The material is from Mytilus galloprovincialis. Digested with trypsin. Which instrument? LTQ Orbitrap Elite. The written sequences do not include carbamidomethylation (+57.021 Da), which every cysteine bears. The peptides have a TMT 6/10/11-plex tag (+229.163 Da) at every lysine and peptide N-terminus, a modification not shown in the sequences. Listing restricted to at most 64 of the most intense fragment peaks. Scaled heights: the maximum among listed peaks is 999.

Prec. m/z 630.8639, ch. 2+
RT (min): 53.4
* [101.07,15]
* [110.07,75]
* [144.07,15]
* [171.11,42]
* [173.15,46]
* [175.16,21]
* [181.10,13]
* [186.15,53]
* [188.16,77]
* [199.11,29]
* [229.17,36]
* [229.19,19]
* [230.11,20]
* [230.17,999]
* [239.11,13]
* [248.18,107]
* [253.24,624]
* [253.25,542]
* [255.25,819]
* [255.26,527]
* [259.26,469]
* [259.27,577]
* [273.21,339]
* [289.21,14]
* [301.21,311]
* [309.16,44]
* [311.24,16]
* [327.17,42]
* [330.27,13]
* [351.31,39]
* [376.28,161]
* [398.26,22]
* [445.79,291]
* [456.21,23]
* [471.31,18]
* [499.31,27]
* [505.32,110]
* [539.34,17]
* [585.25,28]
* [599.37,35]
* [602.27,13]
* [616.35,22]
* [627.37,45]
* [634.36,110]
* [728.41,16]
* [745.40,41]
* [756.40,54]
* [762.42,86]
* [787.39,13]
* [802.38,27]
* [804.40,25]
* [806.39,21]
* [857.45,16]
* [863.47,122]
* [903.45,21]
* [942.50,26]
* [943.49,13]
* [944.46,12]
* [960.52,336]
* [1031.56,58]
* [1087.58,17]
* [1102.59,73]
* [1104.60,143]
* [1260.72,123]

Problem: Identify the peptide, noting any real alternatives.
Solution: APTQEEK [99%]

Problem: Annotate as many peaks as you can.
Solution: y1 376.28, y2 505.32, y3 634.36, y4 762.42, y5 863.47, y6 960.52, b1 301.21, b2 398.26, b3 499.31, b4 627.37, b5 756.40, y3-H2O 616.35, y4-NH3 745.40, y6-H2O 942.50, y6-NH3 943.49, a1 273.21, a3 471.31, a4 599.37, a5 728.41, precursor 1260.72, internal PTQ-H2O 309.16, internal PTQ 327.17, internal PTQE 456.21, internal PTQEE 585.25, imm Q 101.07, tag ion 230.17

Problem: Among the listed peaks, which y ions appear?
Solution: y1, y2, y3, y4, y5 and y6.

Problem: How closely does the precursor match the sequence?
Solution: Calculated m/z: 630.8636; error: +0.4 ppm.

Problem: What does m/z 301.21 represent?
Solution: The m/z 301.21 peak is b1, meaning the first residue (A), charge 1+.

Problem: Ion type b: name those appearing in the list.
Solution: b1, b2, b3, b4 and b5.